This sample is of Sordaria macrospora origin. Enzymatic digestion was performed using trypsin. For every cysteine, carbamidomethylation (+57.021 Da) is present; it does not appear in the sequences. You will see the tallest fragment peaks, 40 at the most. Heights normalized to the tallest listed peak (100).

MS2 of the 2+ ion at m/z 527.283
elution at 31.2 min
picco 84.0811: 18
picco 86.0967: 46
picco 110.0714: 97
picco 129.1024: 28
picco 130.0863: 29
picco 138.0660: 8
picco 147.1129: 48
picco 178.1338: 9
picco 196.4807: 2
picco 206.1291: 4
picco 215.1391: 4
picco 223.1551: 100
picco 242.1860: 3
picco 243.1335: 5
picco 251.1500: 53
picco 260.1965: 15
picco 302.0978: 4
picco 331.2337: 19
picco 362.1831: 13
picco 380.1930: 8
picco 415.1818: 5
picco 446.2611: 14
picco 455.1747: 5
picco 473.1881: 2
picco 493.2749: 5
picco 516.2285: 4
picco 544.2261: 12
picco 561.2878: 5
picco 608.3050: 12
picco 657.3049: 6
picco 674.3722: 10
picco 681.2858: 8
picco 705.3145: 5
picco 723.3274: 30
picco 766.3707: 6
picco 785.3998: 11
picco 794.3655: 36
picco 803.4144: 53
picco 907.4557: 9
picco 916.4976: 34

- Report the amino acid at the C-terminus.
  Lysine (K)

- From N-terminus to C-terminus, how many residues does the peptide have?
  Its length is 9 residues.

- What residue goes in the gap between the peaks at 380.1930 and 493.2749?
  The distance between the peaks is 113.0819, which fits the residue mass of leucine or isoleucine (L/I), 113.0841.

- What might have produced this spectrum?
  1. HIELDDALK 99%

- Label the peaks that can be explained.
  y1 147.1129, y2 260.1965, y3 331.2337, y4 446.2611, y5 561.2878, y6 674.3722, y7 803.4144, y8 916.4976, b2 251.1500, b3 380.1930, b4 493.2749, b5 608.3050, b6 723.3274, b7 794.3655, b8 907.4557, y1-H2O 129.1024, y1-NH3 130.0863, y2-H2O 242.1860, y7-H2O 785.3998, b3-H2O 362.1831, b6-H2O 705.3145, a2 223.1551, a7 766.3707, internal-IE-CO 215.1391, internal-IE 243.1335, internal-DDA 302.0978, internal-LDDA 415.1818, internal-ELDD 473.1881, K-NH3 immonium 84.0811, L/I immonium 86.0967, H immonium 110.0714

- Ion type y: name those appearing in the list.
  y1, y2, y3, y4, y5, y6, y7 and y8.

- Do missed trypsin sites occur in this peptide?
  There are none.

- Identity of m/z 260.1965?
  m/z 260.1965 = y2; the last 2 residues (LK), charge 1+.

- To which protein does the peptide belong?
  Glycosyl transferase family 1 domain-containing protein (SMACR_05699, A0A8S8ZNX9), residues 253 to 261.